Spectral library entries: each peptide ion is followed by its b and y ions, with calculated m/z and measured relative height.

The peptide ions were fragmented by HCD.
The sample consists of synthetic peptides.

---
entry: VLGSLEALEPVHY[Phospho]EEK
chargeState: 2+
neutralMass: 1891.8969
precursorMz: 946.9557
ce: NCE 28
m_z: [147.113, 213.160, 270.181, 276.155, 357.213, 470.297, 599.340, 647.789, 648.228, 670.377, 712.311, 768.853, 783.461, 785.287, 812.369, 840.879, 884.355, 897.422, 912.504, 981.408, 1110.450, 1223.534, 1245.684, 1294.572, 1423.614, 1536.698, 1617.756, 1623.730, 1680.752]
rel_int: [6, 16, 7, 9, 15, 6, 7, 3, 12, 10, 3, 5, 9, 23, 6, 31, 3, 10, 8, 100, 25, 34, 2, 40, 17, 6, 3, 2, 8]
assignment: ["y1", "b2", "b3", "y2", "b4", "b5", "b6", "y10^2+", "y4", "b7", "y11^2+", "y12^2+", "b8", "y5", "y13^2+", "y14^2+", "y6", "y15^2+", "b9", "y7", "y8", "y9", "b12", "y10", "y11", "y12", "b14", "y13", "y14"]

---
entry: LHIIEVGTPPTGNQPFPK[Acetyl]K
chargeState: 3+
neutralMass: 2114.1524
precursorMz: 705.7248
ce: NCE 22
m_z: [147.113, 251.150, 329.700, 364.234, 414.271, 432.253, 477.318, 578.311, 606.361, 626.838, 658.392, 665.362, 677.362, 705.872, 729.391, 762.451, 786.451, 851.452, 863.499, 900.494, 957.515, 985.031, 1058.563, 1155.616, 1252.668, 1457.775]
rel_int: [2, 2, 3, 3, 10, 2, 1, 1, 2, 100, 18, 1, 2, 20, 10, 3, 1, 4, 32, 1, 2, 2, 2, 8, 3, 1]
assignment: ["y1", "b2", "y5^2+", "b3", "y3", "b8^2+", "b4", "y10^2+", "b5", "y11^2+", "y5", "b13^2+", "y12^2+", "y13^2+", "b14^2+", "b7", "y6", "b16^2+", "b8", "y7", "y8", "b18^2+", "y9", "y10", "y11", "b14"]

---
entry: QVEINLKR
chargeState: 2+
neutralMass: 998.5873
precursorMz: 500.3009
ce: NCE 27
m_z: [175.119, 228.134, 265.674, 303.214, 322.216, 357.177, 386.737, 416.298, 436.272, 470.261, 530.341, 584.304, 643.425, 772.468, 871.536]
rel_int: [26, 22, 2, 13, 19, 9, 17, 13, 10, 2, 54, 1, 34, 100, 9]
assignment: ["y1", "b2", "y4^2+", "y2", "y5^2+", "b3", "y6^2+", "y3", "y7^2+", "b4", "y4", "b5", "y5", "y6", "y7"]

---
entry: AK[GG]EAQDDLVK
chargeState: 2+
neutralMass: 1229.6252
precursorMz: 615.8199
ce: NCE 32
m_z: [147.113, 246.181, 314.182, 359.265, 436.691, 443.225, 474.292, 580.301, 589.319, 642.321, 717.378, 788.415, 872.374, 917.457, 985.458, 1084.527]
rel_int: [23, 9, 16, 8, 3, 17, 12, 17, 10, 2, 19, 50, 11, 100, 8, 5]
assignment: ["y1", "y2", "b2", "y3", "b7^2+", "b3", "y4", "y9^2+", "y5", "b5", "y6", "y7", "b7", "y8", "b8", "b9"]

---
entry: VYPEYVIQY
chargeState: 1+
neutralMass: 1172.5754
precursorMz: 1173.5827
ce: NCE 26
m_z: [263.139, 310.140, 360.192, 423.224, 489.234, 522.292, 652.298, 685.356, 751.366, 864.450, 911.451, 992.509, 1074.514]
rel_int: [7, 9, 1, 8, 88, 4, 44, 8, 100, 46, 62, 21, 3]
assignment: ["b2", "y2", "b3", "y3", "b4", "y4", "b5", "y5", "b6", "b7", "y7", "b8", "y8"]

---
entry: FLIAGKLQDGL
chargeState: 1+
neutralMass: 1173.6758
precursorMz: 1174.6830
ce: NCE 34
m_z: [132.102, 189.123, 261.160, 374.244, 432.209, 445.281, 502.302, 545.293, 630.397, 673.388, 730.409, 743.481, 801.446, 871.540, 914.531, 986.567]
rel_int: [1, 3, 100, 52, 8, 17, 10, 5, 20, 14, 20, 50, 14, 9, 4, 8]
assignment: ["y1", "y2", "b2", "b3", "y4", "b4", "b5", "y5", "b6", "y6", "y7", "b7", "y8", "b8", "y9", "b9"]

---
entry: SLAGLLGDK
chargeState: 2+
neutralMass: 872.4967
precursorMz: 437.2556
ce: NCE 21
m_z: [201.123, 272.160, 319.161, 329.182, 337.198, 393.740, 432.245, 442.266, 545.329, 602.351, 673.388]
rel_int: [44, 6, 5, 1, 3, 3, 5, 1, 2, 21, 100]
assignment: ["b2", "b3", "y3", "b4", "y7^2+", "y8^2+", "y4", "b5", "y5", "y6", "y7"]

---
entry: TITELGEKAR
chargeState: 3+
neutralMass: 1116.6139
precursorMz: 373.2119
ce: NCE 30
m_z: [175.119, 215.139, 246.156, 280.661, 316.187, 337.203, 374.251, 401.725, 452.248, 503.294, 508.790, 560.315, 673.399, 802.442, 903.489]
rel_int: [5, 25, 7, 5, 2, 22, 25, 4, 25, 11, 2, 92, 100, 15, 5]
assignment: ["y1", "b2", "y2", "y5^2+", "b3", "y6^2+", "y3", "y7^2+", "y8^2+", "y4", "y9^2+", "y5", "y6", "y7", "y8"]